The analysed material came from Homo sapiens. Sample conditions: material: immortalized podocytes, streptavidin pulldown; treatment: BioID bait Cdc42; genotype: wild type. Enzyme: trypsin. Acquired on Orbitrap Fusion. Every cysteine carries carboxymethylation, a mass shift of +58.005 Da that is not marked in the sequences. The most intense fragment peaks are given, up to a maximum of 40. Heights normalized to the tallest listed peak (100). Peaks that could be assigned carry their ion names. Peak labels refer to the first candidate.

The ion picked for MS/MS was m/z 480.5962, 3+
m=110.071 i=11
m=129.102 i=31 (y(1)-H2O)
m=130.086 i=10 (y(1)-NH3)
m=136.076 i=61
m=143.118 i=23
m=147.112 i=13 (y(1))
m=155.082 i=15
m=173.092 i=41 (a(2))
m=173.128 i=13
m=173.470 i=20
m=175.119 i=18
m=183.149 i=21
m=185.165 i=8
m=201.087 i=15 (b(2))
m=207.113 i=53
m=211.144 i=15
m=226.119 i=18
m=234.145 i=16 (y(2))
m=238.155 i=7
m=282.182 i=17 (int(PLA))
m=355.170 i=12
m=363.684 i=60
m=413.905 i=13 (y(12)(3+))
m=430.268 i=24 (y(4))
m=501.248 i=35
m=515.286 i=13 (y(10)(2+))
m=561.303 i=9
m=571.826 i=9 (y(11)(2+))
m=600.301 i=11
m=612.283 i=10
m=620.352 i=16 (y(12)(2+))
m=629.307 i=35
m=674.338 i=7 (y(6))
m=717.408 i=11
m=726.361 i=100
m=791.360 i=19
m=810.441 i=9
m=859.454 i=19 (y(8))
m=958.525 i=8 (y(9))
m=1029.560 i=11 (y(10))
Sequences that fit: {"AEPLAVGKEDPVSK": "99%"}
Elemental formula: C63H106N16O22 | Matched intensity: 31% | Cleavages seen: 9 of 13 | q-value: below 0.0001 | From protein: G protein-regulated inducer of neurite outgrowth 1 (GPRIN1, Q7Z2K8) | Position in protein: 543-556 | Precursor neutral mass: 1438.767 Da | Stretches of unproven order: A1-E2, G7-K8, E9-D10, P11-V12